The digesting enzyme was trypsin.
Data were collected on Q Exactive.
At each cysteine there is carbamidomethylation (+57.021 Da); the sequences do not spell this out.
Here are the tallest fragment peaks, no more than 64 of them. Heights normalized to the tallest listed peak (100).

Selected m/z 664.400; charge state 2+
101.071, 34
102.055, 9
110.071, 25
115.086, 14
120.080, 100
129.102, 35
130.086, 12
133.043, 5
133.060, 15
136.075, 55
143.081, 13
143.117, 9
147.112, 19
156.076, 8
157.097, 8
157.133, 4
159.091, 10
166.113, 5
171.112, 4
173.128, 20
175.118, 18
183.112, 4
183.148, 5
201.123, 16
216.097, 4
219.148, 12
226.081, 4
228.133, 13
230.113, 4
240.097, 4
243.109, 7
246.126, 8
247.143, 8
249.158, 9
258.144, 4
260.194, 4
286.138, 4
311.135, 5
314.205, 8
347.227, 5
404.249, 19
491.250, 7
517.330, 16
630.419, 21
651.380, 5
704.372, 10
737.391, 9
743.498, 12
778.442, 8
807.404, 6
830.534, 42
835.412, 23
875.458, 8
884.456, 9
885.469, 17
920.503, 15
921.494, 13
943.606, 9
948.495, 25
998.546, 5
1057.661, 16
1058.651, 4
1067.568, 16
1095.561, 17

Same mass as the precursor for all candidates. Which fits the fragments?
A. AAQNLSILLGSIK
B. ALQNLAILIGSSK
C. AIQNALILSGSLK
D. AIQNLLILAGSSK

A, peptide AAQNLSILLGSIK.

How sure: 0.99
Matched peaks: y8 = 830.534 | y1-H2O = 129.102 | imm. Q = 101.071 | y6 = 630.419 | y4 = 404.249 | y1 = 147.112 | y5 = 517.330 | y10 = 1057.661 | a2 = 115.086 | b2 = 143.081 | y7 = 743.498 | y1-NH3 = 130.086 | y9 = 943.606 | int LSI = 314.205 | y3 = 347.227 | y2 = 260.194 | int LGS = 258.144